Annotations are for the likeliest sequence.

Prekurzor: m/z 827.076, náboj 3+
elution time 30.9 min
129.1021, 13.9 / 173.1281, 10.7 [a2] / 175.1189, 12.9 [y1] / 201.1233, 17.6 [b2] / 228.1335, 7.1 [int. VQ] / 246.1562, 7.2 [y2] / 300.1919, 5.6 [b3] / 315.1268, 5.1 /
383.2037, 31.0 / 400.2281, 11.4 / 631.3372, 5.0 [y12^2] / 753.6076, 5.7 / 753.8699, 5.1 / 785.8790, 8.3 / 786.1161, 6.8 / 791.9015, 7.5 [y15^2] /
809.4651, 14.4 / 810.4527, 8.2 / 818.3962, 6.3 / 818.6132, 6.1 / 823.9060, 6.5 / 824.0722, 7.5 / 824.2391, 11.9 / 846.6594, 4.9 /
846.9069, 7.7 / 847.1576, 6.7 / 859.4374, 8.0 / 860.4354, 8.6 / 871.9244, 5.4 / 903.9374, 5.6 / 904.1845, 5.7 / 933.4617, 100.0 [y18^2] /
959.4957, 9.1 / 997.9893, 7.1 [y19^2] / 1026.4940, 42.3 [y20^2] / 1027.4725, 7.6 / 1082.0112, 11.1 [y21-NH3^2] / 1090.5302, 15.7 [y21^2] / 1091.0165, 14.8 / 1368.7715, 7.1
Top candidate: SLVQGEPDASSFPSGGLRATFEAR
Assignment confidence: fairly high, 90%
Not ruled out: -
Mods: none; Chemical formula: C107H167N31O37; Matched intensity: 51%; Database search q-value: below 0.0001

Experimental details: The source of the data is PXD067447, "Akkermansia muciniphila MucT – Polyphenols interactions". Biological source: Akkermansia muciniphila ATCC BAA-835. Conditions of this sample: strain: MucT (ATCC BAA-835); material: cells; medium: basal medium; treatment: vehicle control; time: 21 h. Protease for the digest: trypsin. The mass spectrometer used was Orbitrap Exploris 480, with HCD as the fragmentation method.